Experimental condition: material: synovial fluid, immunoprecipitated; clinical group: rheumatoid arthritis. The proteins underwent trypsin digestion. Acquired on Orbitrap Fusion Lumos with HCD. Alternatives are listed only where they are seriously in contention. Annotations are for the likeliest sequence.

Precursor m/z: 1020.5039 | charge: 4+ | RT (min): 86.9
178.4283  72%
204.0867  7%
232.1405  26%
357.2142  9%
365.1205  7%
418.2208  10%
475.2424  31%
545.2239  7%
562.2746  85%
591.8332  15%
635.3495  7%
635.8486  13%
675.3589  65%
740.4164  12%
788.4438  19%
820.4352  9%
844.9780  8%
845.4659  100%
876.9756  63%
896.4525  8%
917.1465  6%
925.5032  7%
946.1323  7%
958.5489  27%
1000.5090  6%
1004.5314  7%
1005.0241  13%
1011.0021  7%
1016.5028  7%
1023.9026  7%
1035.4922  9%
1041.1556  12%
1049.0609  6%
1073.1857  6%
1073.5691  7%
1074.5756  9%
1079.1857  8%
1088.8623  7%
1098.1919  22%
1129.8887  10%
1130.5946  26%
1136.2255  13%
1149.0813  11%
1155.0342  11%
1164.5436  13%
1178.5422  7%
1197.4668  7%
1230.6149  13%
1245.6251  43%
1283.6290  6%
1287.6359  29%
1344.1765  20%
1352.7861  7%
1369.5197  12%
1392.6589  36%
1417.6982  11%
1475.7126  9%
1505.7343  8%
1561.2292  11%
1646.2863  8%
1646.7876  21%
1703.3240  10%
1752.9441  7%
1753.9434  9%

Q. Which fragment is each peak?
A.
232.1405 y2 +GR
418.2208 y3 +W
475.2424 y4 +G
562.2746 y5 +S
675.3589 y6 +I
788.4438 y7 +L
845.4659 y8 +G
958.5489 y9 +L
1073.5691 y10 +D
1130.5946 y11 +G
1245.6251 y12 +D
1392.6589 y13 +M[Oxidation]
1505.7343 y14 +L
357.2142 b3 +LKD
591.8332 b11^2
635.3495 b12^2 +S
740.4164 b14^2 +PI
820.4352 b15^2 +C[Carbamidomethyl]
1752.9441 b16 +L
876.9756 b16^2
925.5032 b17^2 +P
1004.5314 b19^2 +GT
1149.0813 b22^2 +SSD
1230.6149 b23^2 +Y
1287.6359 b24^2 +N
1344.1765 b25^2 +L
896.4525 b25^3
1417.6982 b26^2 +M[Oxidation]
1561.2292 b29^2 +DGD
1041.1556 b29^3
1646.2863 b31^2 +LG
1155.0342 y22-18^2
545.2239 int. PGTSSD
1005.0241 b19^2 isotope
1074.5756 y10 isotope
1646.7876 b31^2 isotope
1753.9434 b16 isotope

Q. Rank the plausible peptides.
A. LKDPVKM[Oxidation]GPTVSPIC[Carbamidomethyl]LPGTSSDYNLM[Oxidation]DGDLGLISGWGR
How sure: very high

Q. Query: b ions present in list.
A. b3, b11, b12, b14, b15, b16, b17, b19, b22, b23, b24, b25, b26, b29 and b31.

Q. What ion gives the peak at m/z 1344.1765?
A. At m/z 1344.1765 the ion is b25^2, which denotes the first 25 residues (LKDPVKMGPTVSPICLPGTSSDYNL), charge 2+.

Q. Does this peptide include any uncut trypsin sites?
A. 2 found, after K2 and K6.

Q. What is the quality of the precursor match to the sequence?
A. Compared with the calculated m/z (1020.5035), the error amounts to +0.4 ppm.